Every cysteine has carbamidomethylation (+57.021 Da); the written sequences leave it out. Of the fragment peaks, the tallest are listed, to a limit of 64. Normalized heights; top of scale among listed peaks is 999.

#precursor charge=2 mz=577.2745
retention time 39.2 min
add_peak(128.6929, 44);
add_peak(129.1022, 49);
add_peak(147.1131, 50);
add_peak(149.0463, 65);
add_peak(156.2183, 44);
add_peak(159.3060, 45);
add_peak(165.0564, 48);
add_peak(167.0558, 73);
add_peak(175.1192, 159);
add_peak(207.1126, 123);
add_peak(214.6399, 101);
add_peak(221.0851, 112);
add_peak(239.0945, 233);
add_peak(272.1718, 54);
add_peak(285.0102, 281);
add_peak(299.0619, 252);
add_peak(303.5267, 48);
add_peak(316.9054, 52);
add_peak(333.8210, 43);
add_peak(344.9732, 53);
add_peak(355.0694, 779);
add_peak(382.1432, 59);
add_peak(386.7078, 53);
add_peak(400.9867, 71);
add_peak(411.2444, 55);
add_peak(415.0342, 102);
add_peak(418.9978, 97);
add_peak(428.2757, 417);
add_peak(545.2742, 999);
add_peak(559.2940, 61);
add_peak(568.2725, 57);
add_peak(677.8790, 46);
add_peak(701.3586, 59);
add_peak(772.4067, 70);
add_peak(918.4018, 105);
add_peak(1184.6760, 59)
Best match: SFM[+15.9949]AASDPRR
How sure: fairly confident, 90%
Alternatives: none
Modifications: oxidation on M3 | Calculated mass: 1152.5346 Da | Bonds covered: 3 of 9 | Protein: Large ribosomal subunit protein mL58 (MRPL20, P22354) | Species: Saccharomyces cerevisiae | Residues the ladder does not order: S1-M3, A4-D7, P8-R9
Peak labels:
  545.2742 p-CH4SO++
  428.2757 y3+
  175.1192 y1+
  207.1126 a2+
  772.4067 y7+
  382.1432 b3+
  568.2725 p-H2O++
  411.2444 y3-NH3+
  386.7078 y7++

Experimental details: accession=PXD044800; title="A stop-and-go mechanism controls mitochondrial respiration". The sample analysed here came from Saccharomyces cerevisiae. Conditions of this sample: material: mitochondria. Enzymatic digestion was performed using trypsin. MS used: Orbitrap Exploris 480.